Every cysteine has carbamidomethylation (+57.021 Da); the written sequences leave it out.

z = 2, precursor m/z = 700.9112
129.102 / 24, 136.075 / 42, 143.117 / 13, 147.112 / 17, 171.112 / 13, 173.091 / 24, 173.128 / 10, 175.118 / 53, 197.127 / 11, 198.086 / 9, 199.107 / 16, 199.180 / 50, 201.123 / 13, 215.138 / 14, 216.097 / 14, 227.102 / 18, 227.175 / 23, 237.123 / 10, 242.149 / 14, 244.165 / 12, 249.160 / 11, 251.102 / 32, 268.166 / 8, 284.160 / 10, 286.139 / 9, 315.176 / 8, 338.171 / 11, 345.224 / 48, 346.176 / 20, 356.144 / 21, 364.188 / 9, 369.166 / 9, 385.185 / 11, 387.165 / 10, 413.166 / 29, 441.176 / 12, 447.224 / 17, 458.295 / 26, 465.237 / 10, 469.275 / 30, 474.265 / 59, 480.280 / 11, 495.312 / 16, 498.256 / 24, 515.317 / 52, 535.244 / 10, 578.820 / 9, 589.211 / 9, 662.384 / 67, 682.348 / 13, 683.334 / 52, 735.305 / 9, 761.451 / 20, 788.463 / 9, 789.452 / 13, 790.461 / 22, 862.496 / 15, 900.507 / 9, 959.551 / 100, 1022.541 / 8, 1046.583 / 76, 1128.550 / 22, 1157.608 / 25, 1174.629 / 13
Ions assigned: 147.11 y1, 458.30 y4, 515.32 y5, 662.38 y6, 761.45 y7, 862.50 y8, 959.55 y9, 480.28 y9^2, 1046.58 y10, 227.18 b2, 129.10 y1-H2O, 1157.61 y11-NH3, 578.82 y11-H2O^2, 199.18 a2, 268.17 int. GPL, 286.14 int. SPT
What it could be: {"ILQSPTVFGPLTK": 0.99}
Mods: none | Formula: C66H109N15O18 | Calculated monoisotopic mass: 1399.8075 Da | Mass error: +0.2 ppm | Explained intensity: 38% | Bond coverage: 9 of 12 | Protein: Sterol carrier protein 2 (g.31590, A0A1B6G1J0) | Protein positions: 202-214 | Order taken from the database: P10-T12

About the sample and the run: Experimental condition: organism: Cuerna striata; material: spermatostyles (pooled from several males); extract: SDS-PAGE gel slice, in-gel tryptic digest; fraction: gel slice 2. Peptides were generated by digestion with trypsin. The peptides were measured on Orbitrap Fusion Lumos.